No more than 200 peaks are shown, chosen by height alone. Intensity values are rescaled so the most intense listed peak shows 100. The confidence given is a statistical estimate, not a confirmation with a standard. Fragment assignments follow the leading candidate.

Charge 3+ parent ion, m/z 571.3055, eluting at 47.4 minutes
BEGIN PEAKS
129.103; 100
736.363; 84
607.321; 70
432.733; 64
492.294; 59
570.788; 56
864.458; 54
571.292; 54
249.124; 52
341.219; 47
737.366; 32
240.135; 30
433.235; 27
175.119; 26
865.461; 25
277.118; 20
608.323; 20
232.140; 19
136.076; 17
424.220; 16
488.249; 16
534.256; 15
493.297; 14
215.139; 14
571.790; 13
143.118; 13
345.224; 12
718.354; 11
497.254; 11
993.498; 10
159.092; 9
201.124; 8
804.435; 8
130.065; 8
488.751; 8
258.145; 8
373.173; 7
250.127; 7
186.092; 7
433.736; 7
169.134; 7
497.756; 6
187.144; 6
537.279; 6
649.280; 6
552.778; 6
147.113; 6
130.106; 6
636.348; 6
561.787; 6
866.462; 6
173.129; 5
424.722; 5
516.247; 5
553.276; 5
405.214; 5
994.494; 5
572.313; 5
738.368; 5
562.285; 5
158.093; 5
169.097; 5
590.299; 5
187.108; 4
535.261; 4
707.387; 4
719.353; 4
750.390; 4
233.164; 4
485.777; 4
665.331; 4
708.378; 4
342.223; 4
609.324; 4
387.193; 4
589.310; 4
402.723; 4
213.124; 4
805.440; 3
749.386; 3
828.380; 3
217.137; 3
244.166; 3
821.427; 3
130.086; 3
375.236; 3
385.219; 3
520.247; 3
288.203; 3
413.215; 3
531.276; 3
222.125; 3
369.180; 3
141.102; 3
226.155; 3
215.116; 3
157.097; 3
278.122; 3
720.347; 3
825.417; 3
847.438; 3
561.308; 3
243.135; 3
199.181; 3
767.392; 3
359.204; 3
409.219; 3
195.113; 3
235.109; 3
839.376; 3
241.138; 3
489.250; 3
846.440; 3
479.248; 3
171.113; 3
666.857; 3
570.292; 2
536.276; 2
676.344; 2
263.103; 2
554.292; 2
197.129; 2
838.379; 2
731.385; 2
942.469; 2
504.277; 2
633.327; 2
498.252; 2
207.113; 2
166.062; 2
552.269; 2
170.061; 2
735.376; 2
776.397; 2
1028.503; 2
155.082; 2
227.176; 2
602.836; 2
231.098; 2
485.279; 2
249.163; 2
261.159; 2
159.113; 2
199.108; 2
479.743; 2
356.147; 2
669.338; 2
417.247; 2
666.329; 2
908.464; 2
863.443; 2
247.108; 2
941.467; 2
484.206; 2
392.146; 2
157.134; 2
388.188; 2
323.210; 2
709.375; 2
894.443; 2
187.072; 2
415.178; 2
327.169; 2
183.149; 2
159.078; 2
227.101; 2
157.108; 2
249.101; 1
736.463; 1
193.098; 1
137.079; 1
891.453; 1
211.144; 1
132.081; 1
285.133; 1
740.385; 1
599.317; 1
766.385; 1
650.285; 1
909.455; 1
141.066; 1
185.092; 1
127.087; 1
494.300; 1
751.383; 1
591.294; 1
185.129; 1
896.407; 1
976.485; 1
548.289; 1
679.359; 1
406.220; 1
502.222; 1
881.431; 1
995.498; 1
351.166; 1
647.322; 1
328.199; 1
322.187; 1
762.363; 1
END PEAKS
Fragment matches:
175.119: y1 +R
322.187: y2 +F
409.219: y3 +S
537.279: y4 +Q
636.348: y5 +V
707.387: y6 +A
804.435: y7 +P
402.723: y7 2+
226.155: b2 +KP
679.359: b6
750.390: b7 +A
821.427: b8 +A
908.464: b9 +S
157.108: y1-H2O
158.093: y1-NH3
520.247: y4-NH3
159.092: immonium W
805.440: y7 isotope
Match: KPID[Dehydrated]WGAASPAVQSFR [doubtful, 35%]; alternatively something else [leaning, 65%]
Measured neutral mass: 1710.895 Da

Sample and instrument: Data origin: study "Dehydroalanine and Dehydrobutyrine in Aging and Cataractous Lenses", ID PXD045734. In terms of species, the sample is from Homo sapiens. Experimental condition: material: lens fiber cells; extract: urea-insoluble fraction; lens region: cortex. Protein digestion was performed with trypsin. Instrument and fragmentation method: Q Exactive, HCD.